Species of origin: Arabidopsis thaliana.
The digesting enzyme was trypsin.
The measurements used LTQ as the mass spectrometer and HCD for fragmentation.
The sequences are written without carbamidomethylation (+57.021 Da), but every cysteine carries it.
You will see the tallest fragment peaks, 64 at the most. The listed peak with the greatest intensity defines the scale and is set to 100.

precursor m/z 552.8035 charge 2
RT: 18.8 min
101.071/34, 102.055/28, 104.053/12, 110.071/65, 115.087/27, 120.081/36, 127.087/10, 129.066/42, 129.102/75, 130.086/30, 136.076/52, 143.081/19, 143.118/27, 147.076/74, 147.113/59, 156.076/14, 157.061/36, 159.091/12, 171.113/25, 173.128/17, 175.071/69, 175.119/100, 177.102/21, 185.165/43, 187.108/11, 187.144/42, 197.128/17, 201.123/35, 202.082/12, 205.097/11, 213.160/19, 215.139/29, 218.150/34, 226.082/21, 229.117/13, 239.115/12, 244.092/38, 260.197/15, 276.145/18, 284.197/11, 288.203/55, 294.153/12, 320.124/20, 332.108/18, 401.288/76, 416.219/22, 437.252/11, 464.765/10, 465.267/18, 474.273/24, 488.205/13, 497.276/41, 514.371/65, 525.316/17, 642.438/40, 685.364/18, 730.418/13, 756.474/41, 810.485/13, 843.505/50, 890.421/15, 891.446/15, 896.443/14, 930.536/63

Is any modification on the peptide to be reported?
No, nothing to report.

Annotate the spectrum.
175.119 (y1), 288.203 (y2), 401.288 (y3), 514.371 (y4), 756.474 (y6), 843.505 (y7), 930.536 (y8), 175.071 (b2), 157.061 (b2-H2O), 244.092 (b3-H2O), 147.076 (a2), 101.071 (imm Q)

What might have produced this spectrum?
SSSSNQILLR, almost certain, 99%

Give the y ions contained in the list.
y1, y2, y3, y4, y6, y7 and y8.

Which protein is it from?
Golgin candidate 6 (GC6, B0F9L4), residues 244 to 253 (other genes whose proteins hold it: 2).

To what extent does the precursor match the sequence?
The calculated value is m/z 552.8040, and the resulting error is -0.9 ppm.

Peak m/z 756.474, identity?
The signal at m/z 756.474 is annotated y6: the last 6 residues (NQILLR), charge 1+.